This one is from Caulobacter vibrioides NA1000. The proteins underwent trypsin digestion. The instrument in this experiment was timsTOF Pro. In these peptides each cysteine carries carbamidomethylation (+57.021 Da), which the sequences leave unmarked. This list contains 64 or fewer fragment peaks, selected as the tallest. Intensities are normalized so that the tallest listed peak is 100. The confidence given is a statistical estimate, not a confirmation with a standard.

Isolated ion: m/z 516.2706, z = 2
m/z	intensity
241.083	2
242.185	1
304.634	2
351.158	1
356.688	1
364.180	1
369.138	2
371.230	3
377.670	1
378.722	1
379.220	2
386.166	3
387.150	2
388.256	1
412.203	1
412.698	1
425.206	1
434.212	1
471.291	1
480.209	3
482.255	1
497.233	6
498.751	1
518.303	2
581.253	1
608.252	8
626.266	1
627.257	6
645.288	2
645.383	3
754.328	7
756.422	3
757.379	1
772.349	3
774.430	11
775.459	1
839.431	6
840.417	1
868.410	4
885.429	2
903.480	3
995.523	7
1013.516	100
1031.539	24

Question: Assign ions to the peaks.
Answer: precursor+ 1031.539 | y6+ 774.430 | b6-H2O+ 754.328 | b4-H2O+ 497.233 | b5-NH3+ 627.257 | b7-NH3+ 868.410 | y7+ 903.480 | b6+ 772.349 | y5+ 645.383 | y6-H2O+ 756.422 | y3-NH3+ 371.230 | b3-H2O+ 369.138 | b3+ 387.150 | b2-NH3+ 241.083 | b7+ 885.429 | y3+ 388.256 | b5-H2O+ 626.266 | b7-H2O++ 434.212 | b6-H2O++ 377.670 | y6-H2O++ 378.722 | y2-H2O+ 242.185

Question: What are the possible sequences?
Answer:
* QEEKEQIK (confidence 99%)

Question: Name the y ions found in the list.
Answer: y3, y5, y6 and y7.

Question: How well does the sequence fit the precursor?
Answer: Theoretical m/z = 516.2720, thus error = -2.8 ppm.

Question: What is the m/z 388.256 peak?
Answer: m/z 388.256 represents y3+, namely the last 3 residues (QIK), charge 1+.